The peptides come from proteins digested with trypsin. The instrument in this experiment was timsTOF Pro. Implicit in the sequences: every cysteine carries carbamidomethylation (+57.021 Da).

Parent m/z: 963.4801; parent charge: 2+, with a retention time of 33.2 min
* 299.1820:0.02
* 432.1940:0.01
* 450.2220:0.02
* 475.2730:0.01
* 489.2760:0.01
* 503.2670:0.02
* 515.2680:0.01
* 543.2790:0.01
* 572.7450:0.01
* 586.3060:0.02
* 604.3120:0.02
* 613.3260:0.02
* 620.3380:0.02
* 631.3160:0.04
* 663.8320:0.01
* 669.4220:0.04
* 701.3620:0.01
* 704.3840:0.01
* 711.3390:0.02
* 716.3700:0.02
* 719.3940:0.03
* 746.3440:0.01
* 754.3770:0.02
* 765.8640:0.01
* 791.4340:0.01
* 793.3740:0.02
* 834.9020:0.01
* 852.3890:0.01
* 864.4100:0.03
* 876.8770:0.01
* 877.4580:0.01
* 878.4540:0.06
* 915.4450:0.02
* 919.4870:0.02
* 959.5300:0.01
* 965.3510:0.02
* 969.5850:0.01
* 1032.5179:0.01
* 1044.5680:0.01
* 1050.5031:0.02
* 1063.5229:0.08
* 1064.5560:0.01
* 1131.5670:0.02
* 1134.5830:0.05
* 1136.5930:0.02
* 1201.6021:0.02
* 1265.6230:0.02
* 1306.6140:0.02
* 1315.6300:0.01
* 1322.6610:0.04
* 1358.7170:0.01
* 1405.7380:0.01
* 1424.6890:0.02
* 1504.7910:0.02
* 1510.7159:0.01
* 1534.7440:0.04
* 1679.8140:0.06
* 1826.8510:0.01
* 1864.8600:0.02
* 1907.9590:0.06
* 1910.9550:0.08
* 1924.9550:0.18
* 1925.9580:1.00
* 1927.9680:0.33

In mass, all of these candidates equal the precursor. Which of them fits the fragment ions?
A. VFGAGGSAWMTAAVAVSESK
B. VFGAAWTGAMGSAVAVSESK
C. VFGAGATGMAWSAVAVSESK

Option C.

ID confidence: 0.99
Ions assigned: 450.22 y4, 503.27 b6, 586.31 b7-H2O, 604.31 b7, 719.39 y7, 877.46 y9, 1063.52 y10, 1134.58 y11, 1265.62 y12, 1306.61 b14, 1322.66 y13, 1534.74 y16-NH3, 1679.81 y18, 1826.85 y19, 1925.96 precursor